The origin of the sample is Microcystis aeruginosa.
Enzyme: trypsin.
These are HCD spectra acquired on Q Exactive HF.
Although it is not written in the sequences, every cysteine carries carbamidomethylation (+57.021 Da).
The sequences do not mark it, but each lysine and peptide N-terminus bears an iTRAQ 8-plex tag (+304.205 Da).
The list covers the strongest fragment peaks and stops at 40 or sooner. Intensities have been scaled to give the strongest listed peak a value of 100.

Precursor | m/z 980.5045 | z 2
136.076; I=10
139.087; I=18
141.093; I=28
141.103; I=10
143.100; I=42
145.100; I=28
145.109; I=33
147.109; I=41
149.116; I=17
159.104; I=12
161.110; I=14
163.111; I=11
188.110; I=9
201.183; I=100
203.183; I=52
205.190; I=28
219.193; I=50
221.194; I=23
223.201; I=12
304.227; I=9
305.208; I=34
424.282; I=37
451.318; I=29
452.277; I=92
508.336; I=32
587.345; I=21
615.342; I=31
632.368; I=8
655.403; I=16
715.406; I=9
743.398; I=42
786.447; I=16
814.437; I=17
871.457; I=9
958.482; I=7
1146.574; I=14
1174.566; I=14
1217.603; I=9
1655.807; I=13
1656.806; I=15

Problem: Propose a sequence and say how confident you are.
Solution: {"FYQAGSSEMFGK": 0.99}

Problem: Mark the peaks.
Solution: 136.076 (immonium Y), 305.208 (tag ion), 424.282 (a1), 451.318 (y1), 452.277 (b1), 508.336 (y2), 587.345 (a2), 615.342 (b2), 655.403 (y3), 715.406 (a3), 743.398 (b3), 786.447 (y4), 814.437 (b4), 871.457 (b5), 958.482 (b6), 1146.574 (y8), 1174.566 (b8), 1217.603 (y9)